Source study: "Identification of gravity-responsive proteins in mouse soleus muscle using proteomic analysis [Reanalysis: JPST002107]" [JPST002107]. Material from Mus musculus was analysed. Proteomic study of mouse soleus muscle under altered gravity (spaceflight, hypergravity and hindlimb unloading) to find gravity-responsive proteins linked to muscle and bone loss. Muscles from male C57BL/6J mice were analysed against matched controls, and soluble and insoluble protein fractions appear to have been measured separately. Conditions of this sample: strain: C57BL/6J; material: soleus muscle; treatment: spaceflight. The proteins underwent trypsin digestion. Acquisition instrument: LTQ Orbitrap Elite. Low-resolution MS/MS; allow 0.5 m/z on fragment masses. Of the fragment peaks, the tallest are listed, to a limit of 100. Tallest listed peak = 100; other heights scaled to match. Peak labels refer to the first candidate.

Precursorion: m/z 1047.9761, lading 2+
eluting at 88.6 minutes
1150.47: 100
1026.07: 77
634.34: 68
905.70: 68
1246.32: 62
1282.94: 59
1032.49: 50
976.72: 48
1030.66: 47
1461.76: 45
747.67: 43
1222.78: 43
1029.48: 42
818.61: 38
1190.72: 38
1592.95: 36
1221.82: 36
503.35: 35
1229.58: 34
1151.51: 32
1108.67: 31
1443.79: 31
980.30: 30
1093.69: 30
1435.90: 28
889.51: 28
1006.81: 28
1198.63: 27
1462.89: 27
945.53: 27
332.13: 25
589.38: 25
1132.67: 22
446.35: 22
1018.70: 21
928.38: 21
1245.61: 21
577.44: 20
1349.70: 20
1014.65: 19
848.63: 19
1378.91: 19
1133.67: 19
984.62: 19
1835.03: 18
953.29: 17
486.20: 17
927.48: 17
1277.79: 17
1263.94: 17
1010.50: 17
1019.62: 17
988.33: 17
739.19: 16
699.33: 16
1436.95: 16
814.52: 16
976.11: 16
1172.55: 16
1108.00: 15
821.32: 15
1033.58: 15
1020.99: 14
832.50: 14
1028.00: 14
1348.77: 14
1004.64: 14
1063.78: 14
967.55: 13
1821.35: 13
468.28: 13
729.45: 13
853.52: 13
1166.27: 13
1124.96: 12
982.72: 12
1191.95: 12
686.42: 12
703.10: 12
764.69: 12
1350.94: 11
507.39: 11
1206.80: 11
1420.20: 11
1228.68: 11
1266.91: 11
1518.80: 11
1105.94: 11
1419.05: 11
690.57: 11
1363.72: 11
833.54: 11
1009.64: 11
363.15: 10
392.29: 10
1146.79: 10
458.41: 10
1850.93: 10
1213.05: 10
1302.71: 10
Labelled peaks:
503.35: b4
814.52: b7
905.70: y8
945.53: b8
984.62: b9-H2O
1093.69: y9
1132.67: y10-H2O
1190.72: b10
1378.91: y12 or b12
1592.95: y14
1850.93: y16-NH3
Proposed sequence: ARDC[Carbamidomethyl]LTPMGM[Carbamidomethyl]TSENVAER
Estimated confidence: speculative
Next best: ARDC[Carbamidomethyl]LTPMGMTSENVAE[Carbamidomethyl]R [speculative]
Localization is not certain.
Precursor neutral mass: 2093.938 Da